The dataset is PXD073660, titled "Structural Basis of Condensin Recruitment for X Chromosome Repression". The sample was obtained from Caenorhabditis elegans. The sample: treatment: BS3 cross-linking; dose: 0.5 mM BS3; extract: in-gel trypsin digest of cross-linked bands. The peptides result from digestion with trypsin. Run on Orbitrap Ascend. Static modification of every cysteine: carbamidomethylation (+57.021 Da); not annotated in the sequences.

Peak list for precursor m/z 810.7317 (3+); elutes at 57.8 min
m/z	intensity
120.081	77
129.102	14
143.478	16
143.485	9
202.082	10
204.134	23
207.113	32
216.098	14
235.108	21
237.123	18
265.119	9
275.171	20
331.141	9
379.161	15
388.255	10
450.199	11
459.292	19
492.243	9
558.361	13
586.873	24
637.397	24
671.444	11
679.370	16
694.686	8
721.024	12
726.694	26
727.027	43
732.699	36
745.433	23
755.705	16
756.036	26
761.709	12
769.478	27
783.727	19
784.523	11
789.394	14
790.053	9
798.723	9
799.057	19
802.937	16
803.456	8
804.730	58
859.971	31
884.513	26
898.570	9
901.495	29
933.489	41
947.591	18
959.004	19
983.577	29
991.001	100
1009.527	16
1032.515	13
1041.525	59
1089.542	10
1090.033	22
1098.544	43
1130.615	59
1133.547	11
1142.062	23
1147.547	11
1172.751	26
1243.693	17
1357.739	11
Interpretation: unassigned